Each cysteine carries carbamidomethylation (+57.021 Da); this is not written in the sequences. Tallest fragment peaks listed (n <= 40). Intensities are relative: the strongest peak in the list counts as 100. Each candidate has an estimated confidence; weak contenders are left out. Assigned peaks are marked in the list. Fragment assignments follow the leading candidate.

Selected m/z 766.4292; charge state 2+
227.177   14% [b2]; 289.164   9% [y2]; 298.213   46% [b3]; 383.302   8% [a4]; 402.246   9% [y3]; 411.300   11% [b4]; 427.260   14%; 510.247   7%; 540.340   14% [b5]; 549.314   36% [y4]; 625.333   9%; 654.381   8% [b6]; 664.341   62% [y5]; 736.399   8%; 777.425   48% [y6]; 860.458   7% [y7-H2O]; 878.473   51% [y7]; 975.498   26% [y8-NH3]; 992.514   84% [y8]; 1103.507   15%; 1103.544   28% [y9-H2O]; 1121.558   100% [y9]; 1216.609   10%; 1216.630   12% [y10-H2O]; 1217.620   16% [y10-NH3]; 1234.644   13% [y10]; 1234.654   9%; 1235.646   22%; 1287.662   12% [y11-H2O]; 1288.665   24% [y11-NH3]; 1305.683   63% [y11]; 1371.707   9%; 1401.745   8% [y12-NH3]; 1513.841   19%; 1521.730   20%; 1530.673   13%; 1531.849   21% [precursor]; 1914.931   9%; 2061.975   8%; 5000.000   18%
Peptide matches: {"LIALENTLDFLNR": "confident"}
PTMs: none
Molecular formula: C69H114N18O21
Error: +2.1 ppm
Bonds covered: 10 of 12
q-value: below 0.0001
Precursor neutral mass: 1530.844 Da

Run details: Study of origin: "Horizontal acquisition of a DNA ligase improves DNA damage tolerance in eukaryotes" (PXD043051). The sample is from Adineta vaga. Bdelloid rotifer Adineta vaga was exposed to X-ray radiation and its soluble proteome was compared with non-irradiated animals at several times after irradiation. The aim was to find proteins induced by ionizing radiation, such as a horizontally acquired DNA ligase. The sample: material: whole animal soluble protein extract. Cleavage enzyme: trypsin. Measurements were performed with timsTOF Pro as the instrument.